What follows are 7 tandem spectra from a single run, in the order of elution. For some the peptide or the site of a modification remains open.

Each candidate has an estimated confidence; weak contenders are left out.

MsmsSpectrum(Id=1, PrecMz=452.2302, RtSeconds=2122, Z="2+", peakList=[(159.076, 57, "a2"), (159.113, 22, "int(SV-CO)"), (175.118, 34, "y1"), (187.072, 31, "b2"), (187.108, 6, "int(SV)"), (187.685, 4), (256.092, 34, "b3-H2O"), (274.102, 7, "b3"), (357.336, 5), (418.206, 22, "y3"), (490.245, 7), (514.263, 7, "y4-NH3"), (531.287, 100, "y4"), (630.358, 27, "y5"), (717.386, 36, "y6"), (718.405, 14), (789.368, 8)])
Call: DASVLQDR, almost certain
PTMs: none; Calculated monoisotopic mass: 902.4458 Da; Peptide ends: one end was not made by the enzyme; Order not shown by the fragments: D1-A2, Q6-D7

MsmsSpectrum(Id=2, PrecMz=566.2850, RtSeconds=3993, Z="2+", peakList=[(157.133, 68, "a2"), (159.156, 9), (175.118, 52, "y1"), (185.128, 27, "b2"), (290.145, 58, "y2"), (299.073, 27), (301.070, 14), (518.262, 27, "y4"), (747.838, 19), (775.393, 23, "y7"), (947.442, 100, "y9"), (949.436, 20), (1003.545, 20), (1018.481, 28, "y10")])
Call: LAGDASVLDDR, almost certain
PTMs: none; Calculated monoisotopic mass: 1130.5568 Da; Peptide ends: one end was not made by the enzyme; Order not shown by the fragments: G3-D4, A5-V7, L8-D9

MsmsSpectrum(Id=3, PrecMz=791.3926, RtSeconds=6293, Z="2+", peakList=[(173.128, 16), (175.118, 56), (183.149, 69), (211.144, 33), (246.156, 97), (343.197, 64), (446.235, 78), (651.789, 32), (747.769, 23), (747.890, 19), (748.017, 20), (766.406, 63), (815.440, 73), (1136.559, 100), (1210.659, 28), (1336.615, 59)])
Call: unassigned

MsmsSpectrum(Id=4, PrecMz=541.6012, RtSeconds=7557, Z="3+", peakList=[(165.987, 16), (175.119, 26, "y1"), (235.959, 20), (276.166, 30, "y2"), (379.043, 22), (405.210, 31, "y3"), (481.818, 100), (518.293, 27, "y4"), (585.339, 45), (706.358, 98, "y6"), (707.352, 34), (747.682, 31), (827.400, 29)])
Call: ANETM[+15.9949]GIALGMIETR, highly likely
PTMs: oxidation on M5; Calculated monoisotopic mass: 1621.7804 Da; Order not shown by the fragments: A1-L9, G10-M11

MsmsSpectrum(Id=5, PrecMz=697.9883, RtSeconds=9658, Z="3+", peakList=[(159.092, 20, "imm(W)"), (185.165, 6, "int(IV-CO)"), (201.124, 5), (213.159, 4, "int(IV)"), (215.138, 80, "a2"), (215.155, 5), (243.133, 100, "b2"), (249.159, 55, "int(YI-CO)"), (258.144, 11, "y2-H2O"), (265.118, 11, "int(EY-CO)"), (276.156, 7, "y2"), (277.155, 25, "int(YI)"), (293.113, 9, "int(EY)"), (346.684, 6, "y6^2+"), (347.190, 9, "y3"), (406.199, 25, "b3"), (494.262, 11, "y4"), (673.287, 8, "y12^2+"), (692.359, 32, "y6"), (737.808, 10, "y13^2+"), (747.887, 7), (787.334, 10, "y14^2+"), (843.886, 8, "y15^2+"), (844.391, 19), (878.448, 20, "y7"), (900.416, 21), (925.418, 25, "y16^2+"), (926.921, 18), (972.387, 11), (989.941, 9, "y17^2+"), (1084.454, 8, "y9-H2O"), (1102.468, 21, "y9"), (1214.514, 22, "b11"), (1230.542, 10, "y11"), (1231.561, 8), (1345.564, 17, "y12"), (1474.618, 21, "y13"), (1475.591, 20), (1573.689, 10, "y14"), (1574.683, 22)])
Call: IEYIVEDGASDWPTFAEK plus a sodium ion in place of a proton (+21.982 Da), site not determined, highly likely

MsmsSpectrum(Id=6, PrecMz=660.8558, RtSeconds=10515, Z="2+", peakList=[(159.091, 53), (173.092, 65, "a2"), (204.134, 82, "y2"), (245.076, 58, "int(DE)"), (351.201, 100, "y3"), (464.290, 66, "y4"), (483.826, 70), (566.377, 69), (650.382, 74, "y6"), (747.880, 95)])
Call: EALDEISVIFGK, highly likely
PTMs: none; Calculated monoisotopic mass: 1319.6973 Da; Peptide ends: one end was not made by the enzyme; Order not shown by the fragments: E1-I6, S7-V8, G11-K12

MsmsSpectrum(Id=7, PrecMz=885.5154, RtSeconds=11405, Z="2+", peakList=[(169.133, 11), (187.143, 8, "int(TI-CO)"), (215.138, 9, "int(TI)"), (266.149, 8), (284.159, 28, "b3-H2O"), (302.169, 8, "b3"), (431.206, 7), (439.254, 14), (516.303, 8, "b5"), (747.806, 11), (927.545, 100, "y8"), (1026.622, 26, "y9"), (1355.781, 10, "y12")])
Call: ISTITDLVPVLE[+14.0157]TVQK, less likely

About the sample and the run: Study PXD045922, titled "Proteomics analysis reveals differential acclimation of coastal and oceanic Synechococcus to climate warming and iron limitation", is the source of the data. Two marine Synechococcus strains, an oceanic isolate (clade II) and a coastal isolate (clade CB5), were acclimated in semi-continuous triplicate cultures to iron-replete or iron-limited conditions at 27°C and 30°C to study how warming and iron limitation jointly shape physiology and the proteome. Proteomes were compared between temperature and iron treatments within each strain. Experimental condition: organism: Synechococcus sp; material: cells; medium: Aquil synthetic seawater. Protease: trypsin. The mass spectrometer was Q Exactive.